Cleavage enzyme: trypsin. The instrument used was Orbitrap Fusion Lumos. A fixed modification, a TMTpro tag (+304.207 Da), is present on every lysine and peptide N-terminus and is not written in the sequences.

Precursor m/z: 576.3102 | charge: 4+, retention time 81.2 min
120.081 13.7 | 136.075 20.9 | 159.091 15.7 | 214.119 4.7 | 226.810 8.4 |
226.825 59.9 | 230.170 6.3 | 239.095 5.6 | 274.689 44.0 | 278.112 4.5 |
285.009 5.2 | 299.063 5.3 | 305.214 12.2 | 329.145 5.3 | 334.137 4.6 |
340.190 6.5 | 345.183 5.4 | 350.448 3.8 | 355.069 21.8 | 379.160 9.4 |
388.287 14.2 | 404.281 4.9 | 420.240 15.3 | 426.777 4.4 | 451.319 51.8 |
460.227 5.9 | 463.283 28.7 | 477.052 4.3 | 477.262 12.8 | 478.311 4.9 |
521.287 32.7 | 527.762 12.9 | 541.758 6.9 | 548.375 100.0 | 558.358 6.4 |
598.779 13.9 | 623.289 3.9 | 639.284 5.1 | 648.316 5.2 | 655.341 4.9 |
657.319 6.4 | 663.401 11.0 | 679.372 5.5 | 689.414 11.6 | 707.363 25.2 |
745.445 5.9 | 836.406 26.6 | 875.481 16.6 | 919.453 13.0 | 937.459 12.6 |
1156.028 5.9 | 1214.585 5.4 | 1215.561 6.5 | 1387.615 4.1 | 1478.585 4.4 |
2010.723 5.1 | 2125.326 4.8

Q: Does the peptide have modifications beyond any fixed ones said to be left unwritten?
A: No.

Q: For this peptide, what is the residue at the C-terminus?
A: K (lysine).

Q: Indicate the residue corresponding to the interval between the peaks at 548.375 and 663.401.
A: Observed difference: 115.026. Matching residue: aspartate (D). Residue mass: 115.027.

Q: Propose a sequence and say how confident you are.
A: DTWETYNVLNVDPK (99%)

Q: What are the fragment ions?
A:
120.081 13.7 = unknown | 136.075 20.9 = immonium Y | 159.091 15.7 = immonium W | 214.119 4.7 = internal-NV | 226.810 8.4 = unknown |
226.825 59.9 = unknown | 230.170 6.3 = unknown | 239.095 5.6 = unknown | 274.689 44.0 = y2²⁺ | 278.112 4.5 = internal-YN |
285.009 5.2 = unknown | 299.063 5.3 = unknown | 305.214 12.2 = whole tag | 329.145 5.3 = internal-NVD | 334.137 4.6 = unknown |
340.190 6.5 = unknown | 345.183 5.4 = unknown | 350.448 3.8 = unknown | 355.069 21.8 = unknown | 379.160 9.4 = internal-TYN |
388.287 14.2 = unknown | 404.281 4.9 = unknown | 420.240 15.3 = b1 | 426.777 4.4 = unknown | 451.319 51.8 = y1 |
460.227 5.9 = unknown | 463.283 28.7 = unknown | 477.052 4.3 = unknown | 477.262 12.8 = unknown | 478.311 4.9 = unknown |
521.287 32.7 = b2 | 527.762 12.9 = unknown | 541.758 6.9 = unknown | 548.375 100.0 = y2 | 558.358 6.4 = unknown |
598.779 13.9 = unknown | 623.289 3.9 = unknown | 639.284 5.1 = unknown | 648.316 5.2 = unknown | 655.341 4.9 = unknown |
657.319 6.4 = unknown | 663.401 11.0 = y3 | 679.372 5.5 = a3 | 689.414 11.6 = unknown | 707.363 25.2 = b3 |
745.445 5.9 = y4-NH3 | 836.406 26.6 = b4 | 875.481 16.6 = unknown | 919.453 13.0 = b5-H2O | 937.459 12.6 = b5 |
1156.028 5.9 = unknown | 1214.585 5.4 = b7 | 1215.561 6.5 = unknown | 1387.615 4.1 = unknown | 1478.585 4.4 = unknown |
2010.723 5.1 = unknown | 2125.326 4.8 = unknown